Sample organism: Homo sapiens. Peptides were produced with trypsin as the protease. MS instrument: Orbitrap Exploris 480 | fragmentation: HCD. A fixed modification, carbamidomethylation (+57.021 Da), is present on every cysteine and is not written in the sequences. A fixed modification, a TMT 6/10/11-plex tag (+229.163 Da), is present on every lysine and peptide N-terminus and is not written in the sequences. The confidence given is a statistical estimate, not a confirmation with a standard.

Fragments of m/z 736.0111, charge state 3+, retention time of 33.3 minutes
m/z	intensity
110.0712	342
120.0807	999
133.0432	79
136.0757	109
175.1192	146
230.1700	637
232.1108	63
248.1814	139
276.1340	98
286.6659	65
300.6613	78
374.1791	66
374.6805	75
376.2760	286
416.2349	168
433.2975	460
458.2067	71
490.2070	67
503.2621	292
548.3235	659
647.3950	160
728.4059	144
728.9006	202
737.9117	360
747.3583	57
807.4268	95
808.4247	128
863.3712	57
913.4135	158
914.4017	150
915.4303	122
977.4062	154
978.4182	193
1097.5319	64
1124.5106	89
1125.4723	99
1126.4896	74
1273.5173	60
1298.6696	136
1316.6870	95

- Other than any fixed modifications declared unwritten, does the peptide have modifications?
  Yes. What should be reported: oxidation on M5 and deamidation on N13.

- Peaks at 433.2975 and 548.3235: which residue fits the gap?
  The gap comes to 115.0260. The residue that fits is asparagine (N) with deamidation, residue mass 115.0269.

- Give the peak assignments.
  - 120.0807: Imm-F
- 133.0432: Imm-C(cam)
- 230.1700: tag ion
- 276.1340: int FQ
- 376.2760: y1
- 416.2349: b2
- 433.2975: y2
- 503.2621: b3
- 548.3235: y3
- 647.3950: y4
- 747.3583: b5
- 807.4268: y5
- 913.4135: b7-64
- 977.4062: b7

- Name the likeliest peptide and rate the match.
  ADSPM(ox)DDFFQCVN(deam)GK (very likely) or ADSP(ox)MDDFFQCVN(deam)GK (long shot)

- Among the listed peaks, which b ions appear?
  b2, b3, b5 and b7.

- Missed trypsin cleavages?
  Zero missed sites.